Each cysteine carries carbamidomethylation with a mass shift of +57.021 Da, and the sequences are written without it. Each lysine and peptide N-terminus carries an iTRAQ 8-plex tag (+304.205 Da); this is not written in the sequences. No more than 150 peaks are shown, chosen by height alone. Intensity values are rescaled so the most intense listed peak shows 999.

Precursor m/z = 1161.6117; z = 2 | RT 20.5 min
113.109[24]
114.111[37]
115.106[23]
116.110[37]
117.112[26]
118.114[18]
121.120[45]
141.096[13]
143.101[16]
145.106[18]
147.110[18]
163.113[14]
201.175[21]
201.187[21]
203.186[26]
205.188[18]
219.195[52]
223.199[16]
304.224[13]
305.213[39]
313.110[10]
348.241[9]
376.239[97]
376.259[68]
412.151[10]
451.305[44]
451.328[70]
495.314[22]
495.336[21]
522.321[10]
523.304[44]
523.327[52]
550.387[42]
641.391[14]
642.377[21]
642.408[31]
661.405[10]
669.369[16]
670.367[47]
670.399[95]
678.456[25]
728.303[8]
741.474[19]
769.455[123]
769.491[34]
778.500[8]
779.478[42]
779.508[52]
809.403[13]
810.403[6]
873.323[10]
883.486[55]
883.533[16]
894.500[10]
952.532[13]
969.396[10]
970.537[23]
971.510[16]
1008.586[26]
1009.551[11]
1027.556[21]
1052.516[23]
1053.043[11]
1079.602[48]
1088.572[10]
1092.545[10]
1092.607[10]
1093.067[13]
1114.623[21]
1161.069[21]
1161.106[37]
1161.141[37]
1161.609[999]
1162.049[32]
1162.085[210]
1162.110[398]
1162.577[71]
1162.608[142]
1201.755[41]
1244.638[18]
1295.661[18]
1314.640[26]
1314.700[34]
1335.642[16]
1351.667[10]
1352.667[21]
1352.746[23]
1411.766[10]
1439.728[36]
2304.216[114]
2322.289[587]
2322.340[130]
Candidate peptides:
1. AFFVNSGSEANDTQVK - 0.99
Elemental formula: C88[13C]14H160N26[15N]2O33
Matched intensity: 49%
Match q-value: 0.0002
Precursor neutral mass: 2321.209 Da
Stretches of unproven order: A1-F2, S8-E9, N11-D12, V15-K16
Fragment ions: 1161.61 precursor++, 1162.11 precursor++ iso1, 1162.61 precursor++ iso2, 769.46 b4, 670.40 b3, 883.49 b5, 523.33 b2, 1079.60 y7, 121.12 reporter ion, 550.39 y2, 779.48 y4, 305.21 tag ion, 114.11 reporter ion, 116.11 reporter ion, 1439.73 y11, 117.11 reporter ion, 1314.64 b10, 678.46 y3, 113.11 reporter ion, 115.11 reporter ion, 970.54 b6, 495.31 a2, 1027.56 b7, 118.11 reporter ion, 1295.66 y9, 952.53 b6-H2O, 1009.55 b7-H2O

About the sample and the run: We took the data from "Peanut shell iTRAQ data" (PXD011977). This one is from Arachis hypogaea. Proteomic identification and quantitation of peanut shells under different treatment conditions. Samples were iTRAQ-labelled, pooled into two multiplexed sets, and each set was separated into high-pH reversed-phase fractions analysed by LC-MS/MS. Sample conditions: run type: fraction series; material: shell; extract: high-pH reversed-phase peptide fraction; itraq channels: mixed treatment conditions. Protease: trypsin. Run on TripleTOF 5600.